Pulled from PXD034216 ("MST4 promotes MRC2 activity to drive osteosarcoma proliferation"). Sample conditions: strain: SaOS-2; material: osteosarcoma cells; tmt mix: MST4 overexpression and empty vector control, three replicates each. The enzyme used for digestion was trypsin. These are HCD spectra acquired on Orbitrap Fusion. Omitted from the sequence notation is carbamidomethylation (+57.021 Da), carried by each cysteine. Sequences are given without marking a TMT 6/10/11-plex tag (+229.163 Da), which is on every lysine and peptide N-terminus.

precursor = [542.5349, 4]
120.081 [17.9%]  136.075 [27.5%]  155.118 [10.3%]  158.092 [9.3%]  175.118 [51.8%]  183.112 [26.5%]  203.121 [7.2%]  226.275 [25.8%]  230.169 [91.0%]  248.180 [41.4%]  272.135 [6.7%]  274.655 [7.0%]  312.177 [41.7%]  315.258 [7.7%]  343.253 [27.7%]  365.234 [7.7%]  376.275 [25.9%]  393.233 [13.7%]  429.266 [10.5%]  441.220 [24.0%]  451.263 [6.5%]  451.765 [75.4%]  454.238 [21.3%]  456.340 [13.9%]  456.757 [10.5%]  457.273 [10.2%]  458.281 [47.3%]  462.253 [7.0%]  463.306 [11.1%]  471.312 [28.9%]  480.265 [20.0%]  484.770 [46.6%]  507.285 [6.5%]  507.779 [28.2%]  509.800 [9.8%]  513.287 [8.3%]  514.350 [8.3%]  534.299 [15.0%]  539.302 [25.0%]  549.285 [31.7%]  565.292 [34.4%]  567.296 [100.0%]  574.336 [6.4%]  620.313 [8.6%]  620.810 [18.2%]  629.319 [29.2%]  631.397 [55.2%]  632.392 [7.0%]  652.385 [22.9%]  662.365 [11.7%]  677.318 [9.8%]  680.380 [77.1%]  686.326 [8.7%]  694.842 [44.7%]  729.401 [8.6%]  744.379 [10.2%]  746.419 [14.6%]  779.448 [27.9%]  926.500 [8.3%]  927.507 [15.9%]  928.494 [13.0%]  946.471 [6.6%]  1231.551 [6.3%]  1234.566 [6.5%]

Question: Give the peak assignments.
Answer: {"567.296": "b3+", "230.169": "cleaved tag", "680.380": "b4+", "175.118": "y1+", "694.842": "y9++", "312.177": "y2+", "565.292": "y7++", "549.285": "b3-H2O+", "629.319": "y8++", "507.779": "y6++", "779.448": "b5+", "136.075": "imm(Y)", "539.302": "a3+", "441.220": "y3+", "652.385": "a4+", "480.265": "b2+", "620.810": "y8-NH3++", "393.233": "b1+", "662.365": "b4-H2O+", "744.379": "y10++", "158.092": "y1-NH3+", "686.326": "y9-NH3++", "620.313": "y8-H2O++", "365.234": "a1+", "462.253": "b2-H2O+", "574.336": "internal DTK"}

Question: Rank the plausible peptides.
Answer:
  YSSIVMQDTKDEHR	confident, 99%